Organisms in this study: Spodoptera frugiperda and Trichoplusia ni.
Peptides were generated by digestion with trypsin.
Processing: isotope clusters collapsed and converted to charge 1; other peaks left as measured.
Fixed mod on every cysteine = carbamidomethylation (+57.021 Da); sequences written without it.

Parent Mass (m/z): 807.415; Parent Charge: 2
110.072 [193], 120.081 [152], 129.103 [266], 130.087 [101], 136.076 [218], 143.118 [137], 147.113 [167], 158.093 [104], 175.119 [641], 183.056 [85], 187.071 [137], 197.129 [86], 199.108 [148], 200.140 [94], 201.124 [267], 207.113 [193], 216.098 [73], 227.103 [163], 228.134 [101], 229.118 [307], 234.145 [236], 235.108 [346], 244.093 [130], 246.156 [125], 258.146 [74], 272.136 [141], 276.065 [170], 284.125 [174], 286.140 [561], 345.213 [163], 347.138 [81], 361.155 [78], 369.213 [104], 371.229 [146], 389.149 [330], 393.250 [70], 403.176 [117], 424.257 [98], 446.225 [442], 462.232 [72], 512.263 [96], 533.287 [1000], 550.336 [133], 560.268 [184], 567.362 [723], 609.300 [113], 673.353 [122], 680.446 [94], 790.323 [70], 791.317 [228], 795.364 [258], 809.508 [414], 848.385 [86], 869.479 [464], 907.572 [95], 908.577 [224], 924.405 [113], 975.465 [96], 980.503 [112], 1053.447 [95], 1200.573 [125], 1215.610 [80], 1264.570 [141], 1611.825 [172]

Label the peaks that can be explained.
129.103 y1-H2O | 130.087 y1-NH3 | 147.113 y1 | 201.124 a2 | 229.118 b2 | 234.145 y2 | 258.146 a3 | 286.140 b3 | 347.138 int. SMQ | 424.257 int. PVLN | 446.225 y4 | 560.268 y5 | 673.353 y6 | 869.479 y8 | 980.503 y9-NH3 | 1215.610 y11

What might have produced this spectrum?
1) VEGISMQPVLNPDSK (confidence 99%)

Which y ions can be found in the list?
y1, y2, y4, y5, y6, y8 and y11.

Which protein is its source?
Mitochondrial inner membrane protease subunit 2 (LOC118274668, A0A2H1WY76, Spodoptera frugiperda), residues 30 to 44 (not unique: other genes encoding it, 1).

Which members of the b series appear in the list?
b2 and b3.